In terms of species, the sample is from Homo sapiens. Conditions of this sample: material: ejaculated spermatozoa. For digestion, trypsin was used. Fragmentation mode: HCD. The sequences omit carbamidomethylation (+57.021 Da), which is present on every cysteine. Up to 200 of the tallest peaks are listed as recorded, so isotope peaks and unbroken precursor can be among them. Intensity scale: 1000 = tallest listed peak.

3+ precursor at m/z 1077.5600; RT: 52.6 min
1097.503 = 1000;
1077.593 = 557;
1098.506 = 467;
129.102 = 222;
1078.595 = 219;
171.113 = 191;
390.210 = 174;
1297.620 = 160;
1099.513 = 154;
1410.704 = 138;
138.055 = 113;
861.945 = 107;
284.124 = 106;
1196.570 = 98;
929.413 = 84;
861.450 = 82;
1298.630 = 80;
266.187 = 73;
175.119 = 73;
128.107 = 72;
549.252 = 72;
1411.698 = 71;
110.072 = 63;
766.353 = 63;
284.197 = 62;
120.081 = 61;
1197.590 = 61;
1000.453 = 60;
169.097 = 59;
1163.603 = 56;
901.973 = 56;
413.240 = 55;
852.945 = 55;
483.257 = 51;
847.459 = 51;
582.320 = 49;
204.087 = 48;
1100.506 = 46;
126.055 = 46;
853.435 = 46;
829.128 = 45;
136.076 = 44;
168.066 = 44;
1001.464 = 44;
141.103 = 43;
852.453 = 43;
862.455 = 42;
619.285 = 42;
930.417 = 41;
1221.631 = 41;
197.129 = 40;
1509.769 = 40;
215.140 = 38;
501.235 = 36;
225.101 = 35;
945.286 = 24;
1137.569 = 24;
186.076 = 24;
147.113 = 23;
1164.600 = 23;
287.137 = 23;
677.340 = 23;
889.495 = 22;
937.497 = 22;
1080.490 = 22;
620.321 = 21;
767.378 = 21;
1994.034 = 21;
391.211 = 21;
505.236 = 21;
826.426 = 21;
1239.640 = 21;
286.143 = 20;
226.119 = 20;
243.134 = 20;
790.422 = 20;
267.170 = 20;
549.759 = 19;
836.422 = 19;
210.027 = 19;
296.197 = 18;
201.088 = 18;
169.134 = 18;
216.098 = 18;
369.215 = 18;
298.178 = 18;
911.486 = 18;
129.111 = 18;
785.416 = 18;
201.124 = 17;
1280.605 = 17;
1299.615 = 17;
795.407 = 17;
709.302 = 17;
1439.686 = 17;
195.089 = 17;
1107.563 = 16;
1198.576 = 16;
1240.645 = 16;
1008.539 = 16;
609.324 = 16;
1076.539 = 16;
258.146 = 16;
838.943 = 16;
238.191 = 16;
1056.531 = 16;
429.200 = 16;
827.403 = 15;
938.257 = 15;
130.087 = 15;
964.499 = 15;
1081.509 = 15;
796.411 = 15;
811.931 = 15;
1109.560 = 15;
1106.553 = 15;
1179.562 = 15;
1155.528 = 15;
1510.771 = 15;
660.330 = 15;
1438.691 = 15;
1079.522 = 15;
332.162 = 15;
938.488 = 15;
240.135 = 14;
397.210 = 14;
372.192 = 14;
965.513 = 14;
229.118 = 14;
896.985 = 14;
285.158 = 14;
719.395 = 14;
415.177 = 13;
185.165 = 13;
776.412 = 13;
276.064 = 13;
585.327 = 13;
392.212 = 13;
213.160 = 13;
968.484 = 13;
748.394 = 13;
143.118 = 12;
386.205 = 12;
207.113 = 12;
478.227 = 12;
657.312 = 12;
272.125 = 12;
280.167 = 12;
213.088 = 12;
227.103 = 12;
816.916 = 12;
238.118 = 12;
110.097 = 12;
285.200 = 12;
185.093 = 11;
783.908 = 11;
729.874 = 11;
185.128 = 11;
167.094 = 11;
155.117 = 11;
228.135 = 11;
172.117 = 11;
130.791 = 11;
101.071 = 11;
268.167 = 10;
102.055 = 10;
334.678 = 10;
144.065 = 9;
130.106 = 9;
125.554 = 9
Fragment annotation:
101.071: Q immonium
102.055: E immonium
110.072: H immonium
120.081: F immonium
128.107: a1
129.111: a1 isotope
136.076: Y immonium
141.103: internal PA-CO
143.118: internal LG-CO
167.094: internal GH-CO
169.097: internal PA
169.134: internal PV-CO
171.113: internal LG
172.117: internal LG isotope
175.119: y1
185.165: internal VI-CO
195.089: internal GH
197.129: internal PV
201.088: internal AE
201.124: internal VT
213.160: internal VI
215.140: internal IT
216.098: internal TN
240.135: internal KE-H2O
258.146: internal KE
266.187: b2-H2O
267.170: b2-NH3
268.167: internal VPA
272.125: internal AEA
280.167: internal PVT-H2O
284.197: b2
285.158: internal NAV
285.200: b2 isotope
287.137: internal TNA
298.178: internal PVT
332.162: internal PAY
369.215: internal TVPA
386.205: internal VTNA
390.210: y3
391.211: internal GHPV
413.240: b3
483.257: internal PVTNA
505.236: y4
549.252: y9++
549.759: y9++ isotope
585.327: b5
619.285: y5
620.321: b11++
660.330: b12-NH3++
766.353: y6
816.916: b15-H2O++
852.453: b16-H2O++
852.945: b16-NH3++
861.450: b16++
861.945: b16++ isotope
901.973: b17-H2O++
929.413: y7
930.417: y7 isotope
1000.453: y8
1001.464: y8 isotope
1056.531: y19-NH3++
1080.490: y9-NH3
1097.503: y9
1098.506: y9 isotope
1099.513: y9 2nd isotope
1196.570: y10
1221.631: b11-H2O
1239.640: b11
1240.645: b11 isotope
1280.605: y11-NH3
1297.620: y11
1298.630: y11 isotope
1410.704: y12
1411.698: y12 isotope
1509.769: y13
1510.771: y13 isotope
Assignment: (+42.01)-LKETAEAFLGHPVTNAVITVPAYFNDSQR
Chance of being right: 99%
Other possibilities: none in contention
PTMs: acetylation on the N-terminus
Calculated monoisotopic mass: 3229.6408 Da
Mass error: +5.4 ppm
Bonds covered: 16 of 28
Order not shown by the fragments: L1-K2, T4-A5, E6-H11, P12-A16, S27-Q28